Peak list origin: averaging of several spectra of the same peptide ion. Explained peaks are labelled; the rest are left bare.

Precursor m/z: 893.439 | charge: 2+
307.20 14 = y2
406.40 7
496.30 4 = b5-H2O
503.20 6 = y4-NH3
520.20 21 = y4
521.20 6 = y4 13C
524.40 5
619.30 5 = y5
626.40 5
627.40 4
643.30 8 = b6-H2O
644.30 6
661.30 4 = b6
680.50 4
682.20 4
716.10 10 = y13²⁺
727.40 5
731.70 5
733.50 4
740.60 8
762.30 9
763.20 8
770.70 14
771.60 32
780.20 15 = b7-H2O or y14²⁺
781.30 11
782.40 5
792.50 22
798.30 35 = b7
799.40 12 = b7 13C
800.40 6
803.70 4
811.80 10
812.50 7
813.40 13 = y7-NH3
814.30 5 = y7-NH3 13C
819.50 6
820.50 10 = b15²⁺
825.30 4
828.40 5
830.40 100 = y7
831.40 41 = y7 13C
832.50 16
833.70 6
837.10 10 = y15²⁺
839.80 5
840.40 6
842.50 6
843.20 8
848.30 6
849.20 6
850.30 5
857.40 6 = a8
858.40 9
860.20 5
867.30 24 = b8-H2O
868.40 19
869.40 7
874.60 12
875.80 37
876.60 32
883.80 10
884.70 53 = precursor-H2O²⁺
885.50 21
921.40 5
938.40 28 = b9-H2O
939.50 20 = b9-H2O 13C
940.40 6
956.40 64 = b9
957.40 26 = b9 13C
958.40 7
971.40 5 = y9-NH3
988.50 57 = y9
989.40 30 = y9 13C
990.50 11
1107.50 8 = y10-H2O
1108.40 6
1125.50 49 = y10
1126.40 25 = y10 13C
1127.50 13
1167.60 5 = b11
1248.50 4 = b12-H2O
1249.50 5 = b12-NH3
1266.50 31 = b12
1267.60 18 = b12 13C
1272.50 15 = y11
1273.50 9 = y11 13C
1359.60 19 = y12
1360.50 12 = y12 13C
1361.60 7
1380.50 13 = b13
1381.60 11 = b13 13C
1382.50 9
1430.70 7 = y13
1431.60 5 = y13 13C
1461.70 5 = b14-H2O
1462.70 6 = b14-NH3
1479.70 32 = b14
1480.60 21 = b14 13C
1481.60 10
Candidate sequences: {"LNQASFHSAPNVNVC[Carbamidomethyl]K": "high"}
PTMs: carbamidomethylation on C15
Molecular formula: C76H120N24O24S
Theoretical neutral mass: 1784.8628 Da
Share of listed intensity explained: 65%
Bonds covered: 12 of 15
Stretches of unproven order: N2-Q3, S8-A9, P10-N11

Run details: Organism of origin: Rattus norvegicus. Spectra were acquired by CID fragmentation. Fragment m/z values are accurate only to about 0.5.